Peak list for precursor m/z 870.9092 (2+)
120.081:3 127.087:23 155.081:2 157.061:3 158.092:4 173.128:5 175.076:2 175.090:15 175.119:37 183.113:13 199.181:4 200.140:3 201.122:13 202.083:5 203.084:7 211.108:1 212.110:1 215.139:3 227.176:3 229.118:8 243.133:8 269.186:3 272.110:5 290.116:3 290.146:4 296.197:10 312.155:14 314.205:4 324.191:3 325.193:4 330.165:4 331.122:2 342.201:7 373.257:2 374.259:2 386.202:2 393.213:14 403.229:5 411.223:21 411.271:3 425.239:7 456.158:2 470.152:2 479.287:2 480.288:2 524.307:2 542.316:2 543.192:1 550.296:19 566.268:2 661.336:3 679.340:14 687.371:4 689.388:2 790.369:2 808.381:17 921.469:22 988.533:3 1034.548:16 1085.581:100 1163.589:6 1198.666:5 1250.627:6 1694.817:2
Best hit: AMSSNSELLEEFLDR [0.99]
Mass error: +0.1 ppm; Share of listed intensity explained: 41%; Backbone bonds with an ion: 12 of 14; Source protein: protein-glutamate O-methyltransferase (BG04_1245, A0A0B6AML0); Protein positions: 50-64; Order taken from the database: A1-M2, S4-N5
Assignments: Imm-F = 120.081; y1-NH3+ = 158.092; a2+ = 175.090; y1+ = 175.119; b2+ = 203.084; b3-H2O+ = 272.110; b3+ = 290.116; y2+ = 290.146; internal-SEL-H2O = 312.155; internal-SEL = 330.165; internal-NSE = 331.122; y3-NH3+ = 386.202; y3+ = 403.229; y4+ = 550.296; y5-H2O+ = 661.336; y5+ = 679.340; y6-H2O+ = 790.369; y6+ = 808.381; y7+ = 921.469; y8+ = 1034.548; y9+ = 1163.589; y10+ = 1250.627

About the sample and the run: Sample from Priestia megaterium NBRC 15308 = ATCC 14581. The digestion used trypsin. MS used: Q Exactive.